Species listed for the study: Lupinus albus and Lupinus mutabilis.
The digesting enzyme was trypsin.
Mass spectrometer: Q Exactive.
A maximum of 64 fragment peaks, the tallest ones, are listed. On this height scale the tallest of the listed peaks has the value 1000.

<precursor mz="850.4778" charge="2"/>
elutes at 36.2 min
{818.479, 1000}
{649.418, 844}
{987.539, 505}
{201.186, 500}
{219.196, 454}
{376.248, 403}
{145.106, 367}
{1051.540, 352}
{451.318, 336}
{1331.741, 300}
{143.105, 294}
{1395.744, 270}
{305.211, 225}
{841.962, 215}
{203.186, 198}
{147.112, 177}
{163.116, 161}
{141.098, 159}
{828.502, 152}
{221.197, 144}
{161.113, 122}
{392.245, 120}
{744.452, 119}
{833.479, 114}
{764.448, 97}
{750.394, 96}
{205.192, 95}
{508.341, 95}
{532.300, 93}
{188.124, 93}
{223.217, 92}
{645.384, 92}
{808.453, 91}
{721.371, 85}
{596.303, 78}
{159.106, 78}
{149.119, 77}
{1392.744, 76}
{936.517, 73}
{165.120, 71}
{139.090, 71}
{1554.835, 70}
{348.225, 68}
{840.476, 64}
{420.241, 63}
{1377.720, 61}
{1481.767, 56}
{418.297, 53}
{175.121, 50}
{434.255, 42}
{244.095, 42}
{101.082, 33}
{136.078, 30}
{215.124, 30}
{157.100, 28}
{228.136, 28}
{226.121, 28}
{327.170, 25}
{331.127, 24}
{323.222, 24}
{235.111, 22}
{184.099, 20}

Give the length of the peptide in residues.
10 residues.

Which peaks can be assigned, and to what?
451.318: y1 +K[+304.2054], 649.418: y3 +PT, 764.448: y4 +D, 392.245: b1 +[+304.2054]-S, 596.303: b3 +GM[+15.9949], 808.453: b5 +LV, 936.517: b6 +Q, 1051.540: b7 +D, 532.300: b3-CH4SO, 645.384: b4-CH4SO, 744.452: b5-CH4SO, 987.539: b7-CH4SO, 818.479: parent-CH4SO++, 841.962: parent-NH3++, 305.211: whole tag

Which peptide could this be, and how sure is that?
[+304.2054]-SGM[+15.9949]LVQDPTK[+304.2054]
How sure: high, 99%

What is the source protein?
Putative SEP domain-containing protein (Lalb_Chr18g0056591, A0A6A4NR90, Lupinus albus), residues 50 to 59 (other genes whose proteins hold it: 6).

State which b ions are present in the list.
b1, b3, b5, b6 and b7.